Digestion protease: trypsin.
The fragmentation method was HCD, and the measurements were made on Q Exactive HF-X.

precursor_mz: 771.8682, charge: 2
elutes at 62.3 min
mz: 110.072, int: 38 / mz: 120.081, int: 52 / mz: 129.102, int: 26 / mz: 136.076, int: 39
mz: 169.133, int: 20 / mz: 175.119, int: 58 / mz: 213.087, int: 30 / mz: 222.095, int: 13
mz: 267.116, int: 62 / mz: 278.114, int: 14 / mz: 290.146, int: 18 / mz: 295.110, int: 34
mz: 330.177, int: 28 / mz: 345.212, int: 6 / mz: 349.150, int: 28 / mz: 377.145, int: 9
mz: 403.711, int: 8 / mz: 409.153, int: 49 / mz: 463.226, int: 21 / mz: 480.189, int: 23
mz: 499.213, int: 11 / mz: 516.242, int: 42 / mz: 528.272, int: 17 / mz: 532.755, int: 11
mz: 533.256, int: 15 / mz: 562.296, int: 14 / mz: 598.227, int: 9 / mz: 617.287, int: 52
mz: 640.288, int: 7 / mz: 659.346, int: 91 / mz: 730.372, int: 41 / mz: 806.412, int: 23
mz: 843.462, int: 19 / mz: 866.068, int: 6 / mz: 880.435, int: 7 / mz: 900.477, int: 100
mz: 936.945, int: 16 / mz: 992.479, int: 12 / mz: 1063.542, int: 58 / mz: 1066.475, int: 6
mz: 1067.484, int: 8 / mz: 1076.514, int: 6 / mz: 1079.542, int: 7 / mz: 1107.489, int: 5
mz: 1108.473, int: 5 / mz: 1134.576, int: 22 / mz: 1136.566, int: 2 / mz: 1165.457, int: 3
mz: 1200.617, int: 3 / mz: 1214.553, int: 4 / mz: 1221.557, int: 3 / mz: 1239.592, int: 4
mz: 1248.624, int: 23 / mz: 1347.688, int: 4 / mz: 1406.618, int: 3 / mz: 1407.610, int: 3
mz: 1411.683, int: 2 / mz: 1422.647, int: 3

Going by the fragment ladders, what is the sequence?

Precursor at m/z 771.8682 and 2+, hence neutral mass 1541.722 Da.

From the C-terminus, the y series, with water plus one proton (19.018) as its origin:
y1 175.119: +156.101 = R
y2 290.146: +115.027 = D
y4 516.242: +226.096 = possibly E + P (order not shown)
y5 617.287: +101.045 = T
y6 730.372: +113.085 = L/I
y7 843.462: +113.090 = L/I
y8 900.477: +57.015 = G
y9 1063.542: +163.065 = Y
y10 1134.576: +71.034 = A
y11 1248.624: +114.048 = N
y12 1411.683: +163.059 = Y
MH+ minus the last y ion: 131.05 = M

The b series is read from the N-terminus and starts from a proton (1.007):
b2 295.110: +294.103 = possibly F + M(+15.99), or M + Y (order not shown)
b3 409.153: +114.043 = N
b4 480.189: +71.036 = A

Partial sequence: MYNAYGLLT{226.096}DR. Read L as L or I.

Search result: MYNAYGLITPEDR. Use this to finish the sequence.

The gap of 226.096 is PE, calculated 226.095.
The peptide's calculated mass is 1541.718 Da.

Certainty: 0.99
Marked peaks:
136.076: Imm-Y
175.119: y1+
267.116: a2+
278.114: internal YN
290.146: y2+
295.110: b2+
349.150: internal YNA
409.153: b3+
480.189: b4+
499.213: y4-NH3+
516.242: y4+
617.287: y5+
730.372: y6+
843.462: y7+
900.477: y8+
1063.542: y9+
1134.576: y10+
1248.624: y11+
1411.683: y12+